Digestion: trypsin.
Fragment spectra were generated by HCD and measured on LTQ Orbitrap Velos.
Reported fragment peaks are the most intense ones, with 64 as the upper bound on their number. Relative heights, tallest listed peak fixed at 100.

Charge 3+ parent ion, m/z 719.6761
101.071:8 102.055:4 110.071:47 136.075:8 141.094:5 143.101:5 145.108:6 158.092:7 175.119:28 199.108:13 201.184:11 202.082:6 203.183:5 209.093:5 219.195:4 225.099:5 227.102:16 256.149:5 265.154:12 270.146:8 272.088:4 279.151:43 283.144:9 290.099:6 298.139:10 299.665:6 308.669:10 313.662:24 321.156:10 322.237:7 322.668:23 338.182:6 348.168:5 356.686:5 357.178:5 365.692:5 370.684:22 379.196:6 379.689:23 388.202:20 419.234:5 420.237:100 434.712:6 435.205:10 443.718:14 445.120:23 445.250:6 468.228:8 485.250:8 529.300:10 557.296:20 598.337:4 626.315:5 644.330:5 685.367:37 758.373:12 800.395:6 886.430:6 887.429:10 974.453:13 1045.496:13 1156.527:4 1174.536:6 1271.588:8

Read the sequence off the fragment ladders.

Precursor m/z 719.6761 at 3+ works out to 2156.006 Da neutral mass.

y series read C-terminus first; origin at water plus a proton (19.018):
y1 175.119: +156.101 = R
y2 338.182: +163.063 = Y
y3 485.250: +147.068 = F
y4 598.337: +113.087 = L/I
y5 685.367: +87.030 = S
y6 800.395: +115.028 = D
y7 887.429: +87.034 = S
y8 974.453: +87.024 = S
y9 1045.496: +71.043 = A
y10 1174.536: +129.040 = E
y11 1271.588: +97.052 = P
Intact peptide (MH+) less the final y ion: 885.43 = a gap of unknown composition

b ladder as read from the N-terminus, with a proton (1.007) as the base:
b1 420.237: +419.230 = D with the terminal +304.21
b2 557.296: +137.059 = H
b3 644.330: +87.034 = S
b4 758.373: +114.043 = N
b5 886.430: +128.057 = Q

The peptide that matches is (itraq8)-DHSNQPEASSDSIFYR, with a calculated mass of 2156.008 Da. Caveat: nothing in these steps tells L from I.

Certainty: very high
Explained peaks: immonium Q 101.07, immonium E 102.06, immonium H 110.07, immonium Y 136.08, y1-NH3 158.09, y1 175.12, internal-PE-CO 199.11, internal-SN 202.08, internal-PE-H2O 209.09, internal-HS 225.10, internal-PE 227.10, b2-H2O 2+ 270.15, internal-SSD-H2O 272.09, b2 2+ 279.15, internal-SSD 290.10, internal-PEA 298.14, y4 2+ 299.67, b3-H2O 2+ 313.66, y2-NH3 321.16, b3 2+ 322.67, y2 338.18, b4-H2O 2+ 370.68, b4 2+ 379.69, b1 420.24, b5-H2O 2+ 434.71, b5-NH3 2+ 435.21, b5 2+ 443.72, y3-NH3 468.23, y3 485.25, a2 529.30, b2 557.30, y4 598.34, b3-H2O 626.32, b3 644.33, y5 685.37, b4 758.37, y6 800.40, b5 886.43, y7 887.43, y8 974.45, y9 1045.50, y10-H2O 1156.53, y10 1174.54, y11 1271.59